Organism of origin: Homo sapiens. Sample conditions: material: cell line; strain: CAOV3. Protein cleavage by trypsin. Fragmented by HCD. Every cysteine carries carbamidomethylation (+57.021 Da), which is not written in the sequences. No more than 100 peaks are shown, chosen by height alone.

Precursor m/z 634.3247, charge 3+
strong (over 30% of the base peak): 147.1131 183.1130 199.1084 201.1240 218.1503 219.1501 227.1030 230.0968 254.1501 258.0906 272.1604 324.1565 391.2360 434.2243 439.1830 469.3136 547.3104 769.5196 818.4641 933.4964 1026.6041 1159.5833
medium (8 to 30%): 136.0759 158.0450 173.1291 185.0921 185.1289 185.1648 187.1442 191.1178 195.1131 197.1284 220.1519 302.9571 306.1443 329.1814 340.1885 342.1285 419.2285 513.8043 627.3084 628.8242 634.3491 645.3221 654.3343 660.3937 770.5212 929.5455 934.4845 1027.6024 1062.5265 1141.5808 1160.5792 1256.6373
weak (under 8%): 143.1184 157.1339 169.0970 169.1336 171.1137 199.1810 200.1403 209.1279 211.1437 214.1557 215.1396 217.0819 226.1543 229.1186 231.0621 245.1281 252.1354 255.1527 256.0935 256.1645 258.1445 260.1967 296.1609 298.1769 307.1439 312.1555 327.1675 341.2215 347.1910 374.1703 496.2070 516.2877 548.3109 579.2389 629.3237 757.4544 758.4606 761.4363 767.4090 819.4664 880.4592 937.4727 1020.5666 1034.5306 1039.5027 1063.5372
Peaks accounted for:
147.1131 → y1
173.1291 → a2
183.1130 → b2-H2O
187.1442 → internal TL-CO
195.1131 → internal PP
197.1284 → internal TL-H2O
199.1084 → internal PE-CO
200.1403 → y2-H2O
201.1240 → b2
215.1396 → internal TL
217.0819 → internal SE
218.1503 → y2
227.1030 → internal PE
245.1281 → internal FP
254.1501 → b3-H2O
255.1527 → b3-H2O M+1
272.1604 → b3
306.1443 → internal SAF
324.1565 → internal PEP
329.1814 → y3-H2O
342.1285 → internal PED
347.1910 → y3
374.1703 → internal FPE
391.2360 → a4
419.2285 → b4
434.2243 → y4
439.1830 → internal PPED
496.2070 → internal PPEDG
516.2877 → b5
547.3104 → y5
548.3109 → y5 M+1
627.3084 → b6-H2O
628.8242 → y12(2+)
629.3237 → y12(2+) M+1
645.3221 → b6
660.3937 → y6
761.4363 → y7
818.4641 → y8
819.4664 → y8 M+1
933.4964 → y9
1062.5265 → y10
1063.5372 → y10 M+1
1141.5808 → y11-H2O
1159.5833 → y11
1160.5792 → y11 M+1
1256.6373 → y12
Suggested sequence: LSAFPEPPEDGTLLSEAK, firm
Molecular formula: C85H133N19O30; Theoretical neutral mass: 1899.9466 Da; Precursor error: +3.0 ppm; Backbone bonds with an ion: 16 of 17; From protein: Centrosomal protein of 131 kDa (CEP131, Q9UPN4); Protein positions: 511-528; Taxon: Homo sapiens; Measured neutral mass: 1899.952 Da; Order not fixed by the main ion series: L1-S2